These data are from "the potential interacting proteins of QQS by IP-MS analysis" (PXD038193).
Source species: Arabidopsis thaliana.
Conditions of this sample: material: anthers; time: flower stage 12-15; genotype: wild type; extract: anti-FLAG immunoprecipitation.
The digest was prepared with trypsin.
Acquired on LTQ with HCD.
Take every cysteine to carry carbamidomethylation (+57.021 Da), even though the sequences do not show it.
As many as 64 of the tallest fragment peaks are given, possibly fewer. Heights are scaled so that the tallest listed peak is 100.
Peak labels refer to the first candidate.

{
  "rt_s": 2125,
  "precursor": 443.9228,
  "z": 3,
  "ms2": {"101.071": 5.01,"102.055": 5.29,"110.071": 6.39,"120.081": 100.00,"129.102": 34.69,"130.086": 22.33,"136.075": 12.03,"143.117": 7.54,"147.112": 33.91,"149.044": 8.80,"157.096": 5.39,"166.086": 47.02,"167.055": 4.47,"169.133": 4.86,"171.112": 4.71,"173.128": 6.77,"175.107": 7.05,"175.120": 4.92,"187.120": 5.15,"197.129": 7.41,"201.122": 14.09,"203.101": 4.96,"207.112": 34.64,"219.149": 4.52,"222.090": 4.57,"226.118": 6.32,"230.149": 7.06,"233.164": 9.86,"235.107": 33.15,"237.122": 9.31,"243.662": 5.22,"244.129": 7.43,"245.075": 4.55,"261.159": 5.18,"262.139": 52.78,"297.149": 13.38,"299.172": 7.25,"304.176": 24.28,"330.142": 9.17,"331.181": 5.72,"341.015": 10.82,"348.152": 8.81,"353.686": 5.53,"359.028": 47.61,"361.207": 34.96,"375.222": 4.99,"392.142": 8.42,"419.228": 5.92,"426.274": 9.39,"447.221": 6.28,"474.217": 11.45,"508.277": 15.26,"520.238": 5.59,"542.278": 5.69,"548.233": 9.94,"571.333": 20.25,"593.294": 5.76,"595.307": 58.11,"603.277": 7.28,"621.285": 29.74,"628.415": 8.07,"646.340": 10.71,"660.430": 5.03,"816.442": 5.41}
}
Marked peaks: 147.11 y1+ +K; 646.34 y5+; 816.44 y7+ +GL; 304.18 b2+ +RF; 571.33 b5+ +PIG; 129.10 y1-H2O+; 130.09 y1-NH3+; 101.07 immonium Q; 102.06 immonium E; 120.08 immonium F
Top hit: RFPIGLEEQIK
Confidence: 99%
Elemental formula: C61H100N16O17
Mass error: +1.0 ppm
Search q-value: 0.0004
Precursor neutral mass: 1328.747 Da
Order not fixed by the main ion series: R1-F2, P3-I4, E7-I10